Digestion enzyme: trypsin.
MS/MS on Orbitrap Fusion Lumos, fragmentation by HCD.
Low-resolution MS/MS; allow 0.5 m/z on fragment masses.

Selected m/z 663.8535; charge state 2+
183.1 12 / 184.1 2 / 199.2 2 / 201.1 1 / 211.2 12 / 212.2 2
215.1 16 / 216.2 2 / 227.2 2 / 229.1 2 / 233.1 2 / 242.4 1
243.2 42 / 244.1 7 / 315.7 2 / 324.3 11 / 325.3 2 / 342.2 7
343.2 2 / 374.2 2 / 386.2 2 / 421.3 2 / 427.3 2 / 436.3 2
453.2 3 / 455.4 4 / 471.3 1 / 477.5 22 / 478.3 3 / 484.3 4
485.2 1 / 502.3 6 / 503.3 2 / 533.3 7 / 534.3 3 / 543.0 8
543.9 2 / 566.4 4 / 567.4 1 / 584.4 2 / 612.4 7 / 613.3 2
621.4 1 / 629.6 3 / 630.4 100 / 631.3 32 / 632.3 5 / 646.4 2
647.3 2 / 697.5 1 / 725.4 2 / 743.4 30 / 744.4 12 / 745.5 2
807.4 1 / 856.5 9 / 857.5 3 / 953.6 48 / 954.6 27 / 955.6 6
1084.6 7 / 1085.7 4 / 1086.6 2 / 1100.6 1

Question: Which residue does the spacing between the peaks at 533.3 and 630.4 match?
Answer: For a gap of 97.1, the match is proline (P), with residue mass 97.1.

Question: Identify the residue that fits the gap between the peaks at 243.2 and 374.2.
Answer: For a gap of 131.0, the match is methionine (M), with residue mass 131.0.

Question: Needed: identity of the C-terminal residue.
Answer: Residue: lysine (K).

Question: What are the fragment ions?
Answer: y5 at 533.3 | y6 at 630.4 | y6(2+) at 315.7 | y7 at 743.4 | y8 at 856.5 | y9 at 953.6 | y9(2+) at 477.5 | y10 at 1084.6 | y10(2+) at 543.0 | b2 at 243.2 | b3 at 374.2 | y6-H2O at 612.4 | y7-H2O at 725.4 | b4-H2O at 453.2 | b5-H2O at 566.4 | a2 at 215.1 | y5 M+1 at 534.3 | b5-H2O M+1 at 567.4 | y6 M+1 at 631.3 | y7 M+1 at 744.4 | y8 M+1 at 857.5 | y9 M+1 at 954.6 | y10 M+1 at 1085.7

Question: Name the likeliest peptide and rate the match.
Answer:
#1 LEMPILPPSSDK [99%]

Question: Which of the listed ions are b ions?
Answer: b2 and b3.

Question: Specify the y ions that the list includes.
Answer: y5, y6, y7, y8, y9 and y10.